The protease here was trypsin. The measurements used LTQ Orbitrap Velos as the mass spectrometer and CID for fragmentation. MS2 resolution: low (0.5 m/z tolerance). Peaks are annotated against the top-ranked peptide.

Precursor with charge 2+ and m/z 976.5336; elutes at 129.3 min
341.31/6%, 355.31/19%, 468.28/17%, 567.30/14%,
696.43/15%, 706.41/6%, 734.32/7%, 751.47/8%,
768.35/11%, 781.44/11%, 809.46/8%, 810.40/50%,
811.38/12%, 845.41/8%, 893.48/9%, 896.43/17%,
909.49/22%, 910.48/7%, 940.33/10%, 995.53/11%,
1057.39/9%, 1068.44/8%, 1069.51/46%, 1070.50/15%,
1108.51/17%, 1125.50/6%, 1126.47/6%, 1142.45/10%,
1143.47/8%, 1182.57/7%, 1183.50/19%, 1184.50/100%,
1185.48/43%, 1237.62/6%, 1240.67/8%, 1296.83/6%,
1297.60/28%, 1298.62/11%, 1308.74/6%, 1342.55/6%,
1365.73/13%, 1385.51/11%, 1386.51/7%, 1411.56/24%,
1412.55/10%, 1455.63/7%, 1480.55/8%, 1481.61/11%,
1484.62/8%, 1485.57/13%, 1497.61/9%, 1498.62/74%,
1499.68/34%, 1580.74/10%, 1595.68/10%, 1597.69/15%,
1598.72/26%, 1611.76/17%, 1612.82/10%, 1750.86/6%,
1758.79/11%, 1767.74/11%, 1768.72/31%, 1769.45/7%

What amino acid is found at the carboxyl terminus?
Arginine, symbol R.

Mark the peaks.
1184.50 [y10], 1498.62 [y13], 810.40 [y7], 1069.51 [y9], 1185.48 [y10 M+1], 1499.68 [y13 M+1], 1297.60 [y11], 1411.56 [y12], 909.49 [y8], 355.31 [y3], 468.28 [y4], 1611.76 [y14], 1070.50 [y9 M+1], 1597.69 [b14], 696.43 [y6], 567.30 [y5], 811.38 [y7 M+1], 1298.62 [y11 M+1], 768.35 [b7], 1385.51 [b12], 1767.74 [b16], 1481.61 [y13-NH3], 1580.74 [b14-NH3], 1612.82 [y14 M+1], 1412.55 [y12 M+1], 1142.45 [b10], 751.47 [b7-NH3], 1484.62 [b13], 1480.55 [y13-H2O], 1143.47 [b10 M+1], 910.48 [y8 M+1], 1386.51 [b12 M+1], 1750.86 [b16-NH3], 341.31 [b3], 1125.50 [b10-NH3], 706.41 [y12^2]

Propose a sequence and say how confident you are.
LNIISNLDC(cam)VNEVIGIR(+10)
Reliability: 0.99

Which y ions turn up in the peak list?
y3, y4, y5, y6, y7, y8, y9, y10, y11, y12, y13 and y14.

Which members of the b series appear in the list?
b3, b7, b10, b12, b13, b14 and b16.

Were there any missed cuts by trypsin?
Missed cleavages: none.